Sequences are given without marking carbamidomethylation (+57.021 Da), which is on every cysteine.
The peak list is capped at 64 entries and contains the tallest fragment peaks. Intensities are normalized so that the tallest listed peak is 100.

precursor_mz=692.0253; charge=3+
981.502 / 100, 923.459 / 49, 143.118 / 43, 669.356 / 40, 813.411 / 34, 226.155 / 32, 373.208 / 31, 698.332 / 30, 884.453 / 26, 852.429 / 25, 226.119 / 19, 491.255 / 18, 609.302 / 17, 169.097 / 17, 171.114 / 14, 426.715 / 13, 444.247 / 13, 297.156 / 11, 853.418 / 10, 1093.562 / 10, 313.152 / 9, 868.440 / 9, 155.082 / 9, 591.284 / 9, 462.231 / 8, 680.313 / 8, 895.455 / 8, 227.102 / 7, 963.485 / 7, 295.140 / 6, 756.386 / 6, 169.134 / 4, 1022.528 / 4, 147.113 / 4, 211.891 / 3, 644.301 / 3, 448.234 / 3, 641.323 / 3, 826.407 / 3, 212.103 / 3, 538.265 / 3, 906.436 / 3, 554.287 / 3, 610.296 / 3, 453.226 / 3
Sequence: AVPKPSGSSGPGAPAGSPQAPEK (prob. 0.99)
PTMs: none
Chemical formula: C89H144N26O31
Calculated mass: 2073.0491 Da
Explained intensity: 70%
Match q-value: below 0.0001
Precursor neutral mass: 2073.054 Da
Explained peaks:
147.113 y1
373.208 y3
444.247 y4
669.356 y6
756.386 y7
813.411 y8
884.453 y9
981.502 y10
491.255 y10^2
171.114 b2
868.440 b10
1022.528 b12
1093.562 b13
554.287 y5-18
963.485 y10-18
143.118 a2
155.082 int. GP
169.097 int. AP
212.103 int. GPG
226.119 int. PQ
226.155 int. PK
227.102 int. PE
295.140 int. SPQ-18
297.156 int. PQA
313.152 int. SPQ
538.265 int. PAGSPQ

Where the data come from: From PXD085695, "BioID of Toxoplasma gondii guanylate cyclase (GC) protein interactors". Material from Toxoplasma gondii RH was analysed. The study looks for proteins that interact with the Toxoplasma gondii guanylate cyclase (GC) complex using BioID proximity labeling. Tachyzoites expressing endogenously tagged GC-BirA-3HA and parental untagged tachyzoites were labeled with biotin, and biotinylated proteins were captured on streptavidin beads and identified by LC-MS/MS, with two biological replicates per line. Conditions of this sample: strain: RH; material: tachyzoites (purified from human foreskin fibroblasts); treatment: biotin 160 µM; time: 18 h; medium: D10 medium on human foreskin fibroblasts; extract: streptavidin pull-down of biotinylated proteins, on-bead trypsin digest. enzyme=trypsin. These spectra were measured on Q Exactive.